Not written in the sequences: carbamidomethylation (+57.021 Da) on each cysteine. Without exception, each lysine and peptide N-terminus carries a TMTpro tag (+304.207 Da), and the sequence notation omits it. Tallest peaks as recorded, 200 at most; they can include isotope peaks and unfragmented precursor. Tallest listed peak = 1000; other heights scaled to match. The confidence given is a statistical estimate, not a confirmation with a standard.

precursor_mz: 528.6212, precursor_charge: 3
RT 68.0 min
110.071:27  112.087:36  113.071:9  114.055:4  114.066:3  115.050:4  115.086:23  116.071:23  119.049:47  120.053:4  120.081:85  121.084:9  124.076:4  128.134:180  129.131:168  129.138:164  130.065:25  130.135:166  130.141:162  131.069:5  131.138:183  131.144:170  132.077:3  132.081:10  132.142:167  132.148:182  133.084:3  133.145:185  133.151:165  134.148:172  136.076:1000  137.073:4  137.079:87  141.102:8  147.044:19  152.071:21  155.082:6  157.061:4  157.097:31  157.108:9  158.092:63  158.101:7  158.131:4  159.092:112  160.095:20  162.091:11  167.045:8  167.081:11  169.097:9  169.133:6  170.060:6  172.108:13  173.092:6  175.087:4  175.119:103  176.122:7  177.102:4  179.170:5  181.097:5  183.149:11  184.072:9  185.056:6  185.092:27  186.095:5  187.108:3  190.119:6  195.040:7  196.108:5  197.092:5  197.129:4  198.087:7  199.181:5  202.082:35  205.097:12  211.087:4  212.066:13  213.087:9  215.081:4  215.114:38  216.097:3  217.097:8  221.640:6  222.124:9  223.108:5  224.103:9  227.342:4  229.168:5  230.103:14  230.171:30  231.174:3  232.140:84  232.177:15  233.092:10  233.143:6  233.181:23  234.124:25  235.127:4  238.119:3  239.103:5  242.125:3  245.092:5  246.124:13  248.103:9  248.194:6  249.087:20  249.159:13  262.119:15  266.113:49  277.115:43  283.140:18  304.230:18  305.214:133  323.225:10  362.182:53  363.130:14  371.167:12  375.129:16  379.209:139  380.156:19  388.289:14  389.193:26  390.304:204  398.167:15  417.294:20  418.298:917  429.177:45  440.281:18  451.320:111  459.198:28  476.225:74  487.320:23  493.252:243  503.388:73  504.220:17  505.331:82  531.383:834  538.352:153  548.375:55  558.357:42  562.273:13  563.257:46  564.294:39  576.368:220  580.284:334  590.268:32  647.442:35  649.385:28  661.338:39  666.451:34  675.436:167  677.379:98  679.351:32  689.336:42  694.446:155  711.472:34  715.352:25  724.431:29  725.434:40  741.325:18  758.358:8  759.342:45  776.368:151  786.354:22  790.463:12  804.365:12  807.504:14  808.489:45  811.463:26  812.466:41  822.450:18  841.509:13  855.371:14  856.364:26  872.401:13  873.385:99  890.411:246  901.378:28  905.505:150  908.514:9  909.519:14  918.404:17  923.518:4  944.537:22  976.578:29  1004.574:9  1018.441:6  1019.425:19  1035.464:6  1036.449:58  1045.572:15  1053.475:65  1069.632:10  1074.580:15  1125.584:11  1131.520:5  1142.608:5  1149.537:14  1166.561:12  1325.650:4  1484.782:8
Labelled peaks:
* 112.087 = imm(R-NH3)
* 120.081 = imm(F)
* 121.084 = imm(F) M+1
* 128.134 = tag reporter
* 129.131 = tag reporter
* 129.138 = tag reporter
* 130.135 = tag reporter
* 130.141 = tag reporter
* 131.138 = tag reporter
* 131.144 = tag reporter
* 132.142 = tag reporter
* 132.148 = tag reporter
* 133.145 = tag reporter
* 133.151 = tag reporter
* 134.148 = tag reporter
* 136.076 = imm(Y)
* 137.079 = imm(Y) M+1
* 157.108 = y1-H2O
* 158.092 = y1-NH3
* 169.097 = internal-N[-17.0265]V-CO
* 175.119 = y1
* 176.122 = y1 M+1
* 177.102 = internal-FG-CO
* 184.072 = internal-NN[-17.0265]-CO
* 187.108 = internal-VS
* 197.092 = internal-N[-17.0265]V
* 202.082 = internal-SN
* 205.097 = internal-FG
* 212.066 = internal-NN[-17.0265]
* 215.114 = y2-NH3
* 232.140 = y2
* 233.143 = y2 M+1
* 234.124 = internal-NF-CO
* 235.127 = internal-NF-CO M+1
* 262.119 = internal-NF
* 305.214 = intact tag
* 362.182 = y3-NH3
* 375.129 = internal-YNN[-17.0265]
* 379.209 = y3
* 390.304 = a1
* 398.167 = internal-NN[-17.0265]VS
* 418.298 = b1
* 476.225 = y4-NH3
* 493.252 = y4
* 503.388 = a2
* 531.383 = b2
* 562.273 = y5-H2O
* 563.257 = y5-NH3
* 580.284 = y5
* 661.338 = y6-H2O
* 666.451 = a3
* 679.351 = y6
* 694.446 = b3
* 758.358 = y7-H2O
* 759.342 = y7-NH3
* 776.368 = y7
* 808.489 = b4
* 872.401 = y8-H2O
* 873.385 = y8-NH3
* 890.411 = y8
* 905.505 = b5
* 976.578 = a6
* 1004.574 = b6
* 1035.464 = y9-H2O
* 1036.449 = y9-NH3
* 1053.475 = y9
* 1074.580 = b7-NH3
* 1149.537 = y10-NH3
* 1166.561 = y10
Peptide candidates:
1. LLYNN[-17.0265]VSNFGR [very likely]
Chemical formula: C66[13C]7H111N17[15N]2O20 | Theoretical neutral mass: 1582.8428 Da | Explained intensity: 74% | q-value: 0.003 | Precursor neutral mass: 1582.842 Da | Residues whose order the peaks leave open: none

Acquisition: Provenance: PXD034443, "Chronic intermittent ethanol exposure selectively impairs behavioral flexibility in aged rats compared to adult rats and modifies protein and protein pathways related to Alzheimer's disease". Sample species: Rattus norvegicus. Recorded for this sample: material: hippocampus; time: aged (70 weeks old at start); tmt mix: ethanol gavage and water gavage rats; fraction: 18. The peptides result from digestion with trypsin. MS/MS acquired on Q Exactive HF.